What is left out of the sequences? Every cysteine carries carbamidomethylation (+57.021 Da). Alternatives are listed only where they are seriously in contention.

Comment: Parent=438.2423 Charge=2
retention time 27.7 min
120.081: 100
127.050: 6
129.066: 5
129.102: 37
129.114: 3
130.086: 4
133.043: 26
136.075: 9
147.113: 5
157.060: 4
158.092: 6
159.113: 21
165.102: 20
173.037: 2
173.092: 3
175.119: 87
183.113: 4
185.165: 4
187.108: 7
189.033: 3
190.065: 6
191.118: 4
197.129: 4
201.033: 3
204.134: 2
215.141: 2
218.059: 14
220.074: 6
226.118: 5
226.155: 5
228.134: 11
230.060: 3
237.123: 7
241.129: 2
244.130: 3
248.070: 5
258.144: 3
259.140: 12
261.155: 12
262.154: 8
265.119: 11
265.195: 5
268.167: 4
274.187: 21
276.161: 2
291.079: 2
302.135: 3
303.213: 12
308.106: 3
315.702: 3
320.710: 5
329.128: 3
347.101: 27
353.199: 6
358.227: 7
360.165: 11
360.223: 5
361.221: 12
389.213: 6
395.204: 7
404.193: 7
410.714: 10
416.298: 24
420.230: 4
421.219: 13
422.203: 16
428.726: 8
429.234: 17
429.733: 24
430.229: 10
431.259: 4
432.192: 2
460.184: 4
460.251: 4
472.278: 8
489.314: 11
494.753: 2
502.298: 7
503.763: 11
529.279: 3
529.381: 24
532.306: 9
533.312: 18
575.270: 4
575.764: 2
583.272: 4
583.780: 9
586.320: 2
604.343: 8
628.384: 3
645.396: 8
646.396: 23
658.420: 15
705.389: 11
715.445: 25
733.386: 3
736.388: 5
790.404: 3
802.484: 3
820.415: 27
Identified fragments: y1 +R at 175.12, y2 +K at 303.21, y3 +I at 416.30, y4 +I at 529.38, y4 2+ at 265.20, y5 +E at 658.42, y6 +G at 715.45, y6 2+ at 358.23, b2 +CG at 218.06, b3 +E at 347.10, b4 +I at 460.18, y1-NH3 at 158.09, y5-H2O 2+ at 320.71, a1 at 133.04, a2 at 190.07, a4 at 432.19, prec-H2O 2+ at 429.23, immonium R at 129.11
Peptide matches:
1. CGEIIKR - almost certain
Formula: C36H66N12O11S
Monoisotopic mass: 874.4695 Da
Mass error: +0.7 ppm
Share of listed intensity explained: 30%
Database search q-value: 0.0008
From protein: Nucleoside diphosphate kinase B (LOC127374644, A0A8C4HBL2)
Organism: Dicentrarchus labrax
Residues the ladder does not order: none

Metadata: Source organism: Dicentrarchus labrax. Serum proteins run briefly into SDS-PAGE, excised as a single band, trypsin digested; peptides separated by reverse-phase nanoLC (Vanquish Neo) and analysed label-free on an Orbitrap Exploris 480. Conditions of this sample: material: blood serum. Proteins were cut into peptides with trypsin. Instrument | Orbitrap Exploris 480.